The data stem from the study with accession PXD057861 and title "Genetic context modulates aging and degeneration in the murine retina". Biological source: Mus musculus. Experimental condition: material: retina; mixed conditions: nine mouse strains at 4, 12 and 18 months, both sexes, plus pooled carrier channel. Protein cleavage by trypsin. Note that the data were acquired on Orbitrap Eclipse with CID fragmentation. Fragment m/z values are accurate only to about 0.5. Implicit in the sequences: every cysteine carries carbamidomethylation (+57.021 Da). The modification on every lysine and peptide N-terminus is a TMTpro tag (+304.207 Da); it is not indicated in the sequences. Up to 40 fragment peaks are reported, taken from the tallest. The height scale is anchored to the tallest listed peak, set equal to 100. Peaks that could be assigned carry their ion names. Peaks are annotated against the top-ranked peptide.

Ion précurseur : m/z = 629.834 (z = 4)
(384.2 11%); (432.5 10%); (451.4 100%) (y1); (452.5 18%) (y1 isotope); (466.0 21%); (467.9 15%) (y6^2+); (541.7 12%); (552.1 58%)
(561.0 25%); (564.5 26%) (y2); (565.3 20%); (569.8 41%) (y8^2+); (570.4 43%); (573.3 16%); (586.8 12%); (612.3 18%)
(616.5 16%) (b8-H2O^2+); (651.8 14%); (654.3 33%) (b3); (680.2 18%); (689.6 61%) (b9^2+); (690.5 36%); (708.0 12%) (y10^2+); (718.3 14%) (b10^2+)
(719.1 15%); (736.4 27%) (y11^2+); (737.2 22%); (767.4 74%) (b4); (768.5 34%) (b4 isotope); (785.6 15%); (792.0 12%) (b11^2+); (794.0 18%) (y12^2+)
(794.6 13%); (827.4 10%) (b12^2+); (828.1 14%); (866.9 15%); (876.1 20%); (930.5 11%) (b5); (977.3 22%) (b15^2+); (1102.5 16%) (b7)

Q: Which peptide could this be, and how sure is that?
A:
#1 MFAIYDGFEGFANGQIK (confidence 0.99)